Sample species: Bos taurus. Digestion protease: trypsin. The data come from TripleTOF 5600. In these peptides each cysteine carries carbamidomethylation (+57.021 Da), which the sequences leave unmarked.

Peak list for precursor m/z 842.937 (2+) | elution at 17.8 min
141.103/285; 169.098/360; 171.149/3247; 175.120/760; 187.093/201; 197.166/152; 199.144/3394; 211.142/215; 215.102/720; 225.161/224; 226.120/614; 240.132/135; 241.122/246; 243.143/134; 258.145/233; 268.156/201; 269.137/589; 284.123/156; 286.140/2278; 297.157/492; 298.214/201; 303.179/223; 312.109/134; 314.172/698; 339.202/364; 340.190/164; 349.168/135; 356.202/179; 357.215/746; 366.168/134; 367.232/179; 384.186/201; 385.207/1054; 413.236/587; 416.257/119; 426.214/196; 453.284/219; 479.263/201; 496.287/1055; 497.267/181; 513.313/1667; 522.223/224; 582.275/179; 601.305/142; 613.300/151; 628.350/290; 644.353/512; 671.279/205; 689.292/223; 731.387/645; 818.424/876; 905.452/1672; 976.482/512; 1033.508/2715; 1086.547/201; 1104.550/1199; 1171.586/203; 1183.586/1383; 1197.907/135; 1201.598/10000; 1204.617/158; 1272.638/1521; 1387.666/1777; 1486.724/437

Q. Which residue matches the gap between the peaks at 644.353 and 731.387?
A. The gap is 87.034, which matches serine (S), residue mass 87.032.

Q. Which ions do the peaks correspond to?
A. 141.10 -> int AP-CO, 169.10 -> int AP, 171.15 -> a2+, 175.12 -> y1+, 199.14 -> b2+, 211.14 -> int PL, 215.10 -> int VD, 226.12 -> int PAG, 284.12 -> int DAP, 286.14 -> int VDA, 297.16 -> int APAG, 298.21 -> b3+, 303.18 -> y2+, 314.17 -> int VVD, 339.20 -> int PLQ, 384.19 -> int PAGAS, 385.21 -> int VVDA, 413.24 -> b4+, 416.26 -> y3+, 496.29 -> y4-NH3+, 513.31 -> y4+, 601.31 -> y12++, 644.35 -> y5+, 731.39 -> y6+, 818.42 -> y7+, 905.45 -> y8+, 976.48 -> y9+, 1033.51 -> y10+, 1086.55 -> y11-H2O+, 1104.55 -> y11+, 1183.59 -> y12-H2O+, 1201.60 -> y12+, 1272.64 -> y13+, 1387.67 -> y14+, 1486.72 -> y15+

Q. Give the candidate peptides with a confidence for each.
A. VVVDAPAGASSSMPLQR
Assignment confidence: very high

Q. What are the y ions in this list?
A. y1, y2, y3, y4, y5, y6, y7, y8, y9, y10, y11, y12, y13, y14 and y15.

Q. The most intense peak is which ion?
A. m/z 1201.598 is labelled y12+, which refers to the last 12 residues (PAGASSSMPLQR), charge 1+.

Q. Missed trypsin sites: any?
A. No site was missed.

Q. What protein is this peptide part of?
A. Phakinin (BFSP2, Q28177), residues 6 to 22 (not unique: other genes encoding it, 1).